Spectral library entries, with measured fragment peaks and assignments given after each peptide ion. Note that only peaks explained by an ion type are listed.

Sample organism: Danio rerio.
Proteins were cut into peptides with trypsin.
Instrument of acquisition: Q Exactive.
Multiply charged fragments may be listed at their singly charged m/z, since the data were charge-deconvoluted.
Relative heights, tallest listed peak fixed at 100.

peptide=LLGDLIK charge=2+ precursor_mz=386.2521
(129.102, 11) = y1-18
(130.086, 11) = y1-17
(147.113, 28) = y1
(199.180, 100) = a2
(227.175, 15) = b2
(242.187, 2) = y2-18
(260.196, 32) = y2
(286.139, 61) = int. LGD
(371.228, 18) = a4
(373.280, 15) = y3
(399.222, 26) = b4
(484.314, 5) = a5
(488.309, 3) = y4
(512.308, 3) = b5
(545.324, 77) = y5
(658.412, 54) = y6
Reliability: 99%